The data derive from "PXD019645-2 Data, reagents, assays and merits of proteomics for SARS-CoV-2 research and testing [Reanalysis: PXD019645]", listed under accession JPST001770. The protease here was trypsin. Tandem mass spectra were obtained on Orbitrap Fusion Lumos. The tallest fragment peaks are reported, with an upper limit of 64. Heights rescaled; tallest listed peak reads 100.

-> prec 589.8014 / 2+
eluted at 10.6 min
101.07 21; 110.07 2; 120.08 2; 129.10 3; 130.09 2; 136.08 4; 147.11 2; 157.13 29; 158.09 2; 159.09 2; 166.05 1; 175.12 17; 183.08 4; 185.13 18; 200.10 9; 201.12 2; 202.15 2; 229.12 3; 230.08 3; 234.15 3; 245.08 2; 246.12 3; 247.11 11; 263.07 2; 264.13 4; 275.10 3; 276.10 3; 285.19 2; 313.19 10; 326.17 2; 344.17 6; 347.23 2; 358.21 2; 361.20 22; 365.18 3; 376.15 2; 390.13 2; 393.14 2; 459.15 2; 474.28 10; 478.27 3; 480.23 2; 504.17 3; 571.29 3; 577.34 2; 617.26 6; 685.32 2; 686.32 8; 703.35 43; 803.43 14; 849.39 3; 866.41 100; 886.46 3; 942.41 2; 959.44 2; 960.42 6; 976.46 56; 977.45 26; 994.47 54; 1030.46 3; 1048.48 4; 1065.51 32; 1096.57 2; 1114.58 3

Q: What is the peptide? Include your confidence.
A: LAQYDNLWR
Match probability: 99%
Other possibilities: none close

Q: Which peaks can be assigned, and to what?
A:
101.07 → immonium Q
136.08 → immonium Y
157.13 → a2
158.09 → y1-NH3
159.09 → immonium W
175.12 → y1
185.13 → b2
200.10 → internal-AQ
230.08 → internal-DN
285.19 → a3
313.19 → b3
344.17 → y2-NH3
361.20 → y2
393.14 → internal-YDN
474.28 → y3
686.32 → y5-NH3
703.35 → y5
849.39 → y6-NH3
866.41 → y6
976.46 → y7-H2O
977.45 → y7-NH3
994.47 → y7
1048.48 → y8-NH3
1065.51 → y8